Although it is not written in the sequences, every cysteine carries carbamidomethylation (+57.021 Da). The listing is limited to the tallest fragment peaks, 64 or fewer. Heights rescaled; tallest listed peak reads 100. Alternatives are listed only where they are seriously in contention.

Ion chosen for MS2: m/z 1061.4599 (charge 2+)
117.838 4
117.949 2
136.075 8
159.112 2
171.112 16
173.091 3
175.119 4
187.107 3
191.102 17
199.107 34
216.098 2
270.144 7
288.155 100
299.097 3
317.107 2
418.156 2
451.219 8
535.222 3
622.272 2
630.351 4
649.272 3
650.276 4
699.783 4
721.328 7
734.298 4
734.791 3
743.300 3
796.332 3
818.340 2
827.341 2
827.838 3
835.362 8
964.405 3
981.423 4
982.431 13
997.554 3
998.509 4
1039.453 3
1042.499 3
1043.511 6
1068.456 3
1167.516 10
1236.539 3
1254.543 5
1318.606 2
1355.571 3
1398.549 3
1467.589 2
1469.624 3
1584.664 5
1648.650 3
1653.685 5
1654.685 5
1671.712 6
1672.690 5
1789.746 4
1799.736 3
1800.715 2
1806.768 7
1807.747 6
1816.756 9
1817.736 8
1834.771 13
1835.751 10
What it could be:
#1 VSPNDHANFGQSTNDSYPTA [99%]
Mods: none
Chemical formula: C89H128N26O35
Calculated monoisotopic mass: 2120.9035 Da
Fragment annotation: 136.075: imm. Y | 159.112: a2 | 171.112: internal PT-CO | 173.091: y2-H2O | 187.107: b2 | 191.102: y2 | 199.107: internal PT | 216.098: internal QS | 270.144: y3-H2O | 288.155: y3 | 299.097: internal NDS-H2O | 317.107: internal NDS | 418.156: internal STND | 451.219: y4 | 535.222: internal PNDHA | 650.276: b6 | 721.328: b7 | 796.332: y15-H2O^2 | 818.340: b8-NH3 | 827.341: b16-H2O^2 | 827.838: b16-NH3^2 | 835.362: b8 | 982.431: b9 | 1039.453: b10 | 1167.516: b11 | 1236.539: b12-H2O | 1254.543: b12 | 1355.571: b13 | 1469.624: b14 | 1584.664: b15 | 1653.685: b16-H2O | 1654.685: b16-NH3 | 1671.712: b16 | 1806.768: a17 | 1816.756: b17-H2O | 1817.736: b17-NH3 | 1834.771: b17

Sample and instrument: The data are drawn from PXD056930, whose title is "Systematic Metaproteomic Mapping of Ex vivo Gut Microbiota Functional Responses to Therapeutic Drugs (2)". Sample details: organism: human gut metagenome; material: feces (ex vivo cultured gut microbiota). Proteolysis was carried out with trypsin. Instrument used: Orbitrap Exploris 480. Fragmentation used: HCD.